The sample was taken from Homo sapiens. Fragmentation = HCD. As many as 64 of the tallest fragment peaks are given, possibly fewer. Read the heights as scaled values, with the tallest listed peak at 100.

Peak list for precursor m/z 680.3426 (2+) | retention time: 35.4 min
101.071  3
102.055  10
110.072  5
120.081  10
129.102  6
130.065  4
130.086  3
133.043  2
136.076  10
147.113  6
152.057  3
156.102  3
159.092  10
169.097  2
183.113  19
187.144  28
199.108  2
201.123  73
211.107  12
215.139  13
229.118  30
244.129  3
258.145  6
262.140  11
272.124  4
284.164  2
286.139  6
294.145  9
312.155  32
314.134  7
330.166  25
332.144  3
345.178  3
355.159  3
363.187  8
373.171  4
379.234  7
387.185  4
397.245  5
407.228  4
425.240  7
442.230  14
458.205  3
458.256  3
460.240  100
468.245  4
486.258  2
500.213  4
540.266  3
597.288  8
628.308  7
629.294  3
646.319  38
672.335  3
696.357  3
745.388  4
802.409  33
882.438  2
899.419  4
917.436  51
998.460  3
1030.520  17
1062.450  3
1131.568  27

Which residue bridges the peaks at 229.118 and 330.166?
The observed gap, 101.048, agrees with the residue mass of threonine (T), 101.048.

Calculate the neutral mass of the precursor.
The expression (m/z − 1.00728) × 2 evaluates to 1358.671 Da.

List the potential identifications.
1) EVTLDGVWPTDK, high

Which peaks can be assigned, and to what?
147.113: y1 +K, 262.140: y2 +D, 363.187: y3 +T, 460.240: y4 +P, 646.319: y5 +W, 745.388: y6 +V, 802.409: y7 +G, 917.436: y8 +D, 1030.520: y9 +L, 1131.568: y10 +T, 229.118: b2 +EV, 330.166: b3 +T, 129.102: y1-H2O, 130.086: y1-NH3, 244.129: y2-H2O, 345.178: y3-H2O, 442.230: y4-H2O, 628.308: y5-H2O, 629.294: y5-NH3, 899.419: y8-H2O, 211.107: b2-H2O, 312.155: b3-H2O, 425.240: b4-H2O, 540.266: b5-H2O, 597.288: b6-H2O, 696.357: b7-H2O, 882.438: b8-H2O, 102.055: a1, 201.123: a2, 187.144: internal TL-CO, 199.108: internal PT, 215.139: internal TL, 272.124: internal DGV, 286.139: internal LDG, 314.134: internal PTD, 387.185: internal TLDG, 458.205: internal DGVW, 500.213: internal WPTD, 159.092: W immonium

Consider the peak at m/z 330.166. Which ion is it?
The ion at m/z 330.166 is b3, corresponding to the first 3 residues (EVT), charge 1+.

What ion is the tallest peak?
The peak at m/z 460.240 comes from y4, that is, the last 4 residues (PTDK), charge 1+.

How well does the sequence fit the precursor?
theoretical_mz=680.3432; error=-0.8 ppm.